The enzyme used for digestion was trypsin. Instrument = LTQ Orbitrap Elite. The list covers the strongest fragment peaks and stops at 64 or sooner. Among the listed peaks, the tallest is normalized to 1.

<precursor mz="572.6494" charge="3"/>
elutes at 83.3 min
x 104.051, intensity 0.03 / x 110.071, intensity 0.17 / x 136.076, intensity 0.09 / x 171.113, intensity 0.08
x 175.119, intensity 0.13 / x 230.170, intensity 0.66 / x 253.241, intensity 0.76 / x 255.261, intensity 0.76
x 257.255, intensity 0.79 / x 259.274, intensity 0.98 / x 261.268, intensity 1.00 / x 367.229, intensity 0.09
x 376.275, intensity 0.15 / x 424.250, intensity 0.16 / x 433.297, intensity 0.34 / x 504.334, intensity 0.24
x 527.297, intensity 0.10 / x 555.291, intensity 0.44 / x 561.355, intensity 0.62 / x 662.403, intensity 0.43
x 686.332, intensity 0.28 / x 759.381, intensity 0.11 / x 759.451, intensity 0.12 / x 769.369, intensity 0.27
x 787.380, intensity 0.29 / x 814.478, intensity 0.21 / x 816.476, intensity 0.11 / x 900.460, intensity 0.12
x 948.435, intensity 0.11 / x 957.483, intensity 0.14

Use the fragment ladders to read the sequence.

The precursor sits at m/z 572.6494 with charge 3+, so the neutral mass is 1714.926 Da.

The y ions, taken from the C-terminus, build up from water plus a proton (19.018):
y1 376.275: +357.257 = K(+229.16)
y2 433.297: +57.022 = G
y3 504.334: +71.037 = A
y4 561.355: +57.021 = G
y5 662.403: +101.048 = T
y6 759.451: +97.048 = P
y7 816.476: +57.025 = G
From the final y ion to the full peptide (MH+): 899.46 = an unread stretch

Stepping through the b ions from the N-terminus, beginning from a proton (1.007):
b1 367.229: +366.222 = H with the terminal +229.16
b2 424.250: +57.021 = G
b3 555.291: +131.041 = M
b4 686.332: +131.041 = M
b5 787.380: +101.048 = T
b6 900.460: +113.080 = L/I
b7 957.483: +57.023 = G

Result: [+229.1629]-HGMMTLGPTGAGK[+229.1629], 1714.926 Da (calculated). Caveat: nothing in these steps tells L from I.

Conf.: 0.99
Explained peaks: {"376.275": "y1 +K[+229.1629]", "433.297": "y2 +G", "504.334": "y3 +A", "561.355": "y4 +G", "662.403": "y5 +T", "759.451": "y6 +P", "816.476": "y7 +G", "367.229": "b1 +[+229.1629]-H", "424.250": "b2 +G", "555.291": "b3 +M", "686.332": "b4 +M", "787.380": "b5 +T", "900.460": "b6 +L", "957.483": "b7 +G", "769.369": "b5-18", "527.297": "a3", "759.381": "a5", "171.113": "int(LG)", "104.051": "immonium M", "110.071": "immonium H", "230.170": "whole tag"}